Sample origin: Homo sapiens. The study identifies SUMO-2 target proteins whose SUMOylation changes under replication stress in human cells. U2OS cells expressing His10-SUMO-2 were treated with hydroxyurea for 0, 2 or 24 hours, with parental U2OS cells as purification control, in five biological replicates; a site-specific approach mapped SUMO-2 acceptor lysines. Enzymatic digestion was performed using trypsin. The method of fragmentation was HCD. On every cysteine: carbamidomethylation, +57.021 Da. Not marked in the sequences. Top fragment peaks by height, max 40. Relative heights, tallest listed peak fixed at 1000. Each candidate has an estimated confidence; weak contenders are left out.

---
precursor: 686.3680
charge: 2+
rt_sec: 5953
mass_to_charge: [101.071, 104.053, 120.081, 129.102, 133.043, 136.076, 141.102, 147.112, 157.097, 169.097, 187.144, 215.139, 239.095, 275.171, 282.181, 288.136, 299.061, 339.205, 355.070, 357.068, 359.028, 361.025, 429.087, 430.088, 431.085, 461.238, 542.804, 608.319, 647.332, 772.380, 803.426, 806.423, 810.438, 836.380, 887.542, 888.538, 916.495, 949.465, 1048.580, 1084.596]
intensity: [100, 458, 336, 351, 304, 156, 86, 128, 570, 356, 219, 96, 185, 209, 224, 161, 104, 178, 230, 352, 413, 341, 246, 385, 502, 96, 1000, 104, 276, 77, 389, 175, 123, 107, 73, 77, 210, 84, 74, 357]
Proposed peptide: (carb)-LMPALGVSVADQK
Probability correct: 99%
Molecular formula: C59H102N16O19S
Mass error: -1.0 ppm
Precursor neutral mass: 1370.721 Da
Peak labels:
101.07  immonium Q
104.05  immonium M
129.10  a1
141.10  internal-PA-28
147.11  y1
157.10  b1
169.10  internal-PA
275.17  y2
282.18  internal-PAL
288.14  b2
339.21  internal-PALG
461.24  y4
542.80  y11^2+
608.32  y12^2+
647.33  y6
803.43  y8
916.50  y9
1084.60  y11